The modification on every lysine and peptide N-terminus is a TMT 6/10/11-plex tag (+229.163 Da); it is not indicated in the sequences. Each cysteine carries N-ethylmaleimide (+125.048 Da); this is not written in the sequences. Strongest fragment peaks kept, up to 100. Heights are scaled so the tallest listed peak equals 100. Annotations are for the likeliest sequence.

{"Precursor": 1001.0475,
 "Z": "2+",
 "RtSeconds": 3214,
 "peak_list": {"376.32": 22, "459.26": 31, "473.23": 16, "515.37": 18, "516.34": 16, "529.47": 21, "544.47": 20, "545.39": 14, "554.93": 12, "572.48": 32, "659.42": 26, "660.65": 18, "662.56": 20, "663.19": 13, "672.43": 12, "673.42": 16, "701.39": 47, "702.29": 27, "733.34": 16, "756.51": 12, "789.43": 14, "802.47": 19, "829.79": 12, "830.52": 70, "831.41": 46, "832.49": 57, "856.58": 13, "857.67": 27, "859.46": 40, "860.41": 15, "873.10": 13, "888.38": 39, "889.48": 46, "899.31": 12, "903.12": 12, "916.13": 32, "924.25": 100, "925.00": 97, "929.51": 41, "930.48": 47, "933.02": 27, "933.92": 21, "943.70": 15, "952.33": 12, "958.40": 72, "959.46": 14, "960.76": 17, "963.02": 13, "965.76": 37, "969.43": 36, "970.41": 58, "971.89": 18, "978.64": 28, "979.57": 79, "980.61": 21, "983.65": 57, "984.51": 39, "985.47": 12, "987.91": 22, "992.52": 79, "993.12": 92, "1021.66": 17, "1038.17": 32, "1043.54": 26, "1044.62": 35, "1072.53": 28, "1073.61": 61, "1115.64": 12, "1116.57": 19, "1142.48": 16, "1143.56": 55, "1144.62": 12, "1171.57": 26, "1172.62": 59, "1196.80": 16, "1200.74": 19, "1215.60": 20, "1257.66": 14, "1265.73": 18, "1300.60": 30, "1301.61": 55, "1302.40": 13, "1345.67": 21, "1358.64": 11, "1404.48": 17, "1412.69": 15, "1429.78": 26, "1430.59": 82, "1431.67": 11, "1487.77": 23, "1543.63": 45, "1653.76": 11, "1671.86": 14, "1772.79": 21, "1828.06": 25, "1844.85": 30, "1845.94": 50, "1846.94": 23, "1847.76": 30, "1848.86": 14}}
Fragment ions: [(515.37, "y4"), (802.47, "y7"), (859.46, "y8"), (958.40, "y9"), (1072.53, "y10"), (1171.57, "y11"), (1300.60, "y12"), (1429.78, "y13"), (459.26, "b2"), (572.48, "b3"), (701.39, "b4"), (830.52, "b5"), (929.51, "b6"), (1043.54, "b7"), (1142.48, "b8"), (1412.69, "y13-NH3"), (544.47, "a3"), (673.42, "a4"), (992.52, "precursor-H2O++"), (702.29, "b4 M+1"), (831.41, "b5 M+1"), (860.41, "y8 M+1"), (959.46, "y9 M+1")]
Potential peptides:
1) TQIEEVNVGGTENILR | 0.99
Mods: only the fixed ones
Chemical formula: C82[13C]4H146N23[15N]O30
Precursor mass error: +3.2 ppm
Backbone bonds with an ion: 9 of 15
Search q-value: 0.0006
Protein's organism: Mus musculus

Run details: Derived from Mus musculus. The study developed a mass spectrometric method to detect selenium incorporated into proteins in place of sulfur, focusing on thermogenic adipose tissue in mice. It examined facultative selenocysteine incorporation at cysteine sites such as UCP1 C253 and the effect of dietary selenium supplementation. Proteolytic enzyme: trypsin. MS/MS on LTQ Orbitrap Velos, fragmentation by CID. Low-resolution MS/MS; allow 0.5 m/z on fragment masses.